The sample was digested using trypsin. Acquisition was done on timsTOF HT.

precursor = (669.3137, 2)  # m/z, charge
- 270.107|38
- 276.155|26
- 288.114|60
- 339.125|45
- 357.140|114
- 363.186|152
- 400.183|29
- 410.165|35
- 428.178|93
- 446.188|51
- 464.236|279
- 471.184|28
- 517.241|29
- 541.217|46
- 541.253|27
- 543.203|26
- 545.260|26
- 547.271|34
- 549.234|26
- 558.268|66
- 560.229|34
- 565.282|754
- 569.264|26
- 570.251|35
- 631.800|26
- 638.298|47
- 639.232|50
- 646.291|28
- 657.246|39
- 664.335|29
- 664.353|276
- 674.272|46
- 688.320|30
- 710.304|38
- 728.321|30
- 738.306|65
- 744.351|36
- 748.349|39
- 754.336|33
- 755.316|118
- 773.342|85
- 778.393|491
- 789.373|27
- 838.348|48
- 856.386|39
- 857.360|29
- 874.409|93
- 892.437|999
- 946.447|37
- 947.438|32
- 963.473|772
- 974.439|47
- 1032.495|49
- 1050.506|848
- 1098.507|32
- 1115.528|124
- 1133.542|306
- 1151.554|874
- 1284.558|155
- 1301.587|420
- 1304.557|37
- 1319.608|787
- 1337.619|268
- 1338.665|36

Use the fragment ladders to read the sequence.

Precursor m/z 669.3137, charge 2+, neutral mass 1336.613 Da.

The y ions, taken from the C-terminus, build up from water plus a proton (19.018):
y2 276.155: +257.137 = possibly E + K, or R + T (order not shown)
y3 363.186: +87.031 = S
y4 464.236: +101.050 = T
y5 565.282: +101.046 = T
y6 664.353: +99.071 = V
y7 778.393: +114.040 = N
y8 892.437: +114.044 = N
y9 963.473: +71.036 = A
y10 1050.506: +87.033 = S
y11 1151.554: +101.048 = T
Between the last y ion and the whole peptide (MH+): 186.07 = possibly W, or A + D, or E + G (order not shown)

b series | from N-terminus | start H+ (1.007):
b 446.188: +445.181 = unidentified residues
b 560.229: +114.041 = N
b 674.272: +114.043 = N
b 773.342: +99.070 = V

That gives (186.07 Da)TSANNVTTS(257.137 Da); these steps do not settle the rest.

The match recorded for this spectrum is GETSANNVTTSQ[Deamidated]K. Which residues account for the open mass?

- GE: calculated 186.064, observed 186.07
- Q[Deamidated]K: calculated 257.138, observed 257.137
Its calculated mass is 1336.611 Da, and the precursor gives 1336.613.

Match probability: 0.99
Peak labels: 270.107 b3-H2O, 276.155 y2, 357.140 b4-H2O, 363.186 y3, 428.178 b5-H2O, 446.188 b5, 464.236 y4, 517.241 y10-NH3²⁺, 543.203 b6-NH3, 547.271 y5-H2O, 560.229 b6, 565.282 y5, 631.800 y12-H2O²⁺, 657.246 b7-NH3, 664.353 y6, 674.272 b7, 773.342 b8, 778.393 y7, 856.386 b9-H2O, 857.360 b9-NH3, 892.437 y8, 946.447 y9-NH3, 963.473 y9, 1032.495 y10-H2O, 1050.506 y10, 1133.542 y11-H2O, 1151.554 y11, 1337.619 prec